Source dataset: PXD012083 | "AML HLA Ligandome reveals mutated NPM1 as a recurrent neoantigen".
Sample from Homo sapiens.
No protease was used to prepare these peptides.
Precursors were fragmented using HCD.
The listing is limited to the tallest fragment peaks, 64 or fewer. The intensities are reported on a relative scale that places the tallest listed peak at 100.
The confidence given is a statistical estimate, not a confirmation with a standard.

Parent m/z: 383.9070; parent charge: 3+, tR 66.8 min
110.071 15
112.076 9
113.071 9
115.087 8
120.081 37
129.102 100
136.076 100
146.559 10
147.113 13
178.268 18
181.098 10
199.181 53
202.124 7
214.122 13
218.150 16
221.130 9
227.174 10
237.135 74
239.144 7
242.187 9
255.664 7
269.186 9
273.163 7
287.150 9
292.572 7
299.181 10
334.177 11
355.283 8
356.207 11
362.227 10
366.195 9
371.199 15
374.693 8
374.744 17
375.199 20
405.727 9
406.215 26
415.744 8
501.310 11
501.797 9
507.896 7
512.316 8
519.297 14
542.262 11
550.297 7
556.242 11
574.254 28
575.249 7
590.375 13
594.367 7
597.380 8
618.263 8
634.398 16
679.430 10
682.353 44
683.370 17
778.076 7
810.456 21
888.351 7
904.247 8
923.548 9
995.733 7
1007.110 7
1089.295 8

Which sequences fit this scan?
IILKYIGMAK (99%)

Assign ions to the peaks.
imm(Y) at 136.08 | y1-H2O at 129.10 | a2 at 199.18 | y6 at 682.35 | y4 at 406.22 | y7 at 810.46 | y2 at 218.15 | y5 at 519.30 | y1 at 147.11 | int YIG at 334.18 | b2 at 227.17 | y7++ at 405.73 | y8 at 923.55